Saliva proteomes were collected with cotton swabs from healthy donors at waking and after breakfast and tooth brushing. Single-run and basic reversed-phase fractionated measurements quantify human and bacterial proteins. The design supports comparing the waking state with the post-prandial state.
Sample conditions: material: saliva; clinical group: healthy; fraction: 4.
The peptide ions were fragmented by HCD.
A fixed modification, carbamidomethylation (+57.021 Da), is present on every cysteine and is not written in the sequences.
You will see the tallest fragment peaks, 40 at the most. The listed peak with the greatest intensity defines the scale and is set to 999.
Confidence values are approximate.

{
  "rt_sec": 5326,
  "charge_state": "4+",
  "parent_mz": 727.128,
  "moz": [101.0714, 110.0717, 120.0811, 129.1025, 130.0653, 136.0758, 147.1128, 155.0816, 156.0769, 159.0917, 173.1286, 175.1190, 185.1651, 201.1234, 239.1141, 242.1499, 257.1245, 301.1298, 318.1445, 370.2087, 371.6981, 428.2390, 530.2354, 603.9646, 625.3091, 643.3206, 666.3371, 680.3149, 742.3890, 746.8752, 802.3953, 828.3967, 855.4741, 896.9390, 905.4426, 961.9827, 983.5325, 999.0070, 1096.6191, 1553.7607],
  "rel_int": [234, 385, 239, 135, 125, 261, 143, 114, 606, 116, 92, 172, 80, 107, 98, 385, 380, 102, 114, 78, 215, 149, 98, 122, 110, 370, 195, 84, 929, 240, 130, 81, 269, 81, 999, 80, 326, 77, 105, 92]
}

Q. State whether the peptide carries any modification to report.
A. Nope.

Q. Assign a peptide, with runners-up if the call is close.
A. HYQTLVIQLPGYPQHQTVTTTEITH (confident)

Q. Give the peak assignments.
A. 101.0714 immonium Q | 110.0717 immonium H | 136.0758 immonium Y | 155.0816 int. PG | 156.0769 y1 | 173.1286 int. TV-CO | 201.1234 int. TV | 239.1141 y2-H2O | 242.1499 int. IQ | 257.1245 y2 | 301.1298 b2 | 318.1445 int. PGY | 370.2087 y3 | 371.6981 b6 2+ | 428.2390 b7 2+ | 530.2354 b4 | 603.9646 y16 3+ | 625.3091 b5-H2O | 643.3206 b5 | 680.3149 int. PGYPQH | 742.3890 b6 | 746.8752 y13 2+ | 802.3953 y7 | 855.4741 b7 | 905.4426 y16 2+ | 961.9827 y17 2+ | 983.5325 b8 | 1096.6191 b9

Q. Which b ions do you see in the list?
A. b2, b4, b5, b6, b7, b8 and b9.